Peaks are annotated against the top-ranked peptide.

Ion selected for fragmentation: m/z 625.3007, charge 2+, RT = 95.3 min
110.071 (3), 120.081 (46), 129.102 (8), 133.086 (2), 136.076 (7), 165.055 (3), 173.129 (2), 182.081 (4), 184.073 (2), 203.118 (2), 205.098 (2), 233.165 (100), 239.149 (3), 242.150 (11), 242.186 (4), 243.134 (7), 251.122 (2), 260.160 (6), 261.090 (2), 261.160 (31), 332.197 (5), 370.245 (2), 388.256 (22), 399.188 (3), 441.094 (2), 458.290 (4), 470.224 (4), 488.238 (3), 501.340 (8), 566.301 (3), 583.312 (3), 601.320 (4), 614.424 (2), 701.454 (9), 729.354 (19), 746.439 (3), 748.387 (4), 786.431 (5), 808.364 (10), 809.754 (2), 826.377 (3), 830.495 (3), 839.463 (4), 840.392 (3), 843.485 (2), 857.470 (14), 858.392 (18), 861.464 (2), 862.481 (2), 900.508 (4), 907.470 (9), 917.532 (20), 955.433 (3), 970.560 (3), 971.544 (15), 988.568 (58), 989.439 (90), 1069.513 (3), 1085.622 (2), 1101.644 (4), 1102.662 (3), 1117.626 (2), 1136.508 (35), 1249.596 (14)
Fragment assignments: 182.081 y1 | 566.301 y4 | 729.354 y5 | 858.392 y6 | 989.439 y7 | 1136.508 y8 | 261.160 b2 | 233.165 a2 | 1249.596 p | 261.090 ME internal | 120.081 F immonium | 136.076 Y immonium
Rank 1: IFMEYRLDY
Chance of being right: 0.98
Modified residues: none | Monoisotopic mass: 1248.5849 Da | Intensity explained: 55% | Bonds covered: 6 of 8 | Protein match: Integrin alpha-V (ITGAV, P06756) | Position in protein: 587-595 | Species: Homo sapiens
Another precursor seems to contribute: FLASESLIKQI (2+, m/z 624.86): 260.160 y2 | 332.197 b3 | 388.256 y3 | 501.340 y4 | 614.424 y5 | 701.454 y6 | 748.387 b7 | 830.495 y7 | 917.532 y8 | 988.568 y9 | 1101.644 y10 | 1117.626 b10

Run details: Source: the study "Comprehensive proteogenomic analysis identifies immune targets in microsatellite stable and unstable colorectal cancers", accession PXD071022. The sample was prepared from Homo sapiens. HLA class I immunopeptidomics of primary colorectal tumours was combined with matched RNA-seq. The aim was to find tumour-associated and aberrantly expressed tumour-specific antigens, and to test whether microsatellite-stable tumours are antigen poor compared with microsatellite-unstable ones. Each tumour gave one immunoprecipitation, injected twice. The sample: material: primary tumor tissue (colon); clinical group: colorectal adenocarcinoma; extract: HLA class I peptides (W6/32 immunoprecipitation). The samples were not digested with a protease. The spectra were recorded on Orbitrap Ascend.